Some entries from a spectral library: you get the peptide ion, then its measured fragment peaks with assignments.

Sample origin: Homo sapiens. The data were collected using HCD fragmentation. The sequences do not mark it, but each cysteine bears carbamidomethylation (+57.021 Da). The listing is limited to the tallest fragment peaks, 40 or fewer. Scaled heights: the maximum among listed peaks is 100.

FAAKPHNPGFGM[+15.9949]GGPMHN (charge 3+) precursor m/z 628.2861
110.072 46 immonium H
120.081 100 immonium F
129.103 56
130.087 8
136.076 28
143.118 10
147.113 12
155.082 10 int. PG
173.092 9
173.129 9
175.119 18
191.118 33 a2+
193.097 15
200.140 11 int. AK
201.087 9 y3++
212.104 13 int. NP
219.113 32 b2+
235.120 24 int. PH
270.120 18 y2+
345.224 9
349.163 15 int. PHN
383.704 22 b7++
417.222 9
460.741 8 b9++
498.214 8 y4+
517.273 16
527.234 8 y11-CH4SO++
531.268 7
532.248 18
559.232 14 y11++
612.257 17 y6+
618.294 8
645.331 14
652.359 9 b6+
752.315 11 y8-CH4SO+
766.400 16 b7+
792.366 8
816.314 13 y8+
1053.461 14 y11-CH4SO+
1117.463 11 y11+
ID confidence: 99%

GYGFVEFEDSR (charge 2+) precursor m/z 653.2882
193.097 64 a2+
205.097 10 int. GF
219.149 8 int. FV-CO
221.091 30 b2+
229.118 6 int. VE
247.144 5 int. FV
262.150 49 y2+
278.113 42 b3+
288.202 5
323.138 7
377.178 11 y3+
380.158 5
397.186 25 a4+
406.217 10
425.181 9 b4+
496.255 9
506.220 13 y4+
557.292 9
568.351 10
600.337 21
609.826 8
621.855 6
632.339 13
633.859 7
634.368 56
644.279 8 precursor-H2O++
714.376 6
764.317 11 y6-H2O+
782.328 100 y6+
811.429 16
881.397 98 y7+
907.507 9
907.963 9
916.473 9
1028.463 16 y8+
1085.486 59 y9+
1141.627 16
1170.628 5
1174.625 6
1199.662 7
ID confidence: 99%

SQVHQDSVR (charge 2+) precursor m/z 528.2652
110.072 23 immonium H
120.021 1
135.516 1
135.798 2
158.092 3 y1-NH3+
164.034 2
175.120 16 y1+
181.061 14
188.103 2 a2+
198.087 2 b2-H2O+
199.072 9 b2-NH3+
209.139 3 int. VH-CO
216.099 100 b2+
237.135 10 int. VH
284.012 2
315.167 9 b3+
338.627 2
353.669 4
361.221 30 y3+
371.186 62 y6++
420.721 24 y7++
424.232 4 a4+
452.225 12 b4+
476.244 23 y4+
490.236 5
501.743 9
519.757 3 precursor-NH3++
580.289 3 b5+
587.282 4 y5-NH3+
604.307 58 y5+
650.908 3
695.312 4 b6+
725.334 3
741.367 66 y6+
840.432 37 y7+
897.860 3
ID confidence: 99%

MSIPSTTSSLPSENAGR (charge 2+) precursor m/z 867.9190
120.569 2
172.919 3
185.091 4 int. PS
201.068 3 b2-H2O+
219.077 7 b2+
268.127 8
283.485 3
314.153 21 b3-H2O+
474.218 5 int. PSTTS
494.339 4
656.316 5
674.347 7
678.924 6
684.333 9
702.336 56 y14++
719.945 7
730.345 100 y7+
843.421 18 y8+
869.590 7
930.462 7 y9+
937.659 5
1017.484 30 y10+
1118.534 6 y11+
1138.552 7
1219.595 9 y12+
1306.620 16 y13+
1403.657 39 y14+
1404.687 28
ID confidence: 99%